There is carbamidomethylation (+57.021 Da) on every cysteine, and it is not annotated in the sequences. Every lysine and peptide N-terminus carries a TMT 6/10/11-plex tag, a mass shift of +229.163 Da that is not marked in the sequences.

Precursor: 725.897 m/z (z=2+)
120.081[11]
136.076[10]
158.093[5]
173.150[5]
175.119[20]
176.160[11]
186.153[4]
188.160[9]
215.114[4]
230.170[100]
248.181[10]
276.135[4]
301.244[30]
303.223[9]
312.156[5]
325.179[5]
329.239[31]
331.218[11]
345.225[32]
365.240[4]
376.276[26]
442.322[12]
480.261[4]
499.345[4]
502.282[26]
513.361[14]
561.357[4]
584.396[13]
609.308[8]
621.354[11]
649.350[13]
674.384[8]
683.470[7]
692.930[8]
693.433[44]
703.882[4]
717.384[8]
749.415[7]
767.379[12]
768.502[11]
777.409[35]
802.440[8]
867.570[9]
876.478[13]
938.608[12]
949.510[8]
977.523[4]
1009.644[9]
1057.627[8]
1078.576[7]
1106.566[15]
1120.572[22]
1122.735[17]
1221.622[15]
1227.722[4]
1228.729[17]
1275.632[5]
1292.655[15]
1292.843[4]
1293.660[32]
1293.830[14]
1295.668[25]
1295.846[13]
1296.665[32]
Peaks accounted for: {"230.170": "tag ion", "777.409": "b5", "345.225": "y3", "502.282": "b3", "1120.572": "y10", "175.119": "y1", "1106.566": "b8", "649.350": "b4", "876.478": "b6", "621.354": "a4", "120.081": "imm. F", "331.218": "b1", "303.223": "a1", "674.384": "y6", "717.384": "p-NH3²⁺", "949.510": "y8", "802.440": "y7", "749.415": "a5", "1078.576": "a8", "158.093": "y1-NH3", "977.523": "b7", "215.114": "y2-NH3"}
Sequence: TGNFQVTELGR
Confidence: 99%
Modified residues: only the fixed ones | Elemental formula: C60[13C]4H104N17[15N]O20 | Theoretical neutral mass: 1449.7779 Da | Matched intensity: 42% | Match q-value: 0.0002 | Taxon: Homo sapiens | Order not shown by the fragments: G2-N3, L9-G10

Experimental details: Organism of origin: Homo sapiens. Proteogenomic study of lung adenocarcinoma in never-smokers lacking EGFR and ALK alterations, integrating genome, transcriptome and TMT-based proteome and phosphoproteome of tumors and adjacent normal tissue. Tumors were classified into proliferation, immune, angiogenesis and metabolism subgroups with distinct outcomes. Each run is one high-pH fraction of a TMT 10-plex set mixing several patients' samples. Conditions of this sample: material: lung tissue; clinical group: never-smoker lung adenocarcinoma without EGFR or ALK alteration; extract: tryptic peptides, high-pH reversed-phase fraction, global proteome; fraction: 17. enzyme=trypsin. MS instrument: Q Exactive | fragmentation: HCD.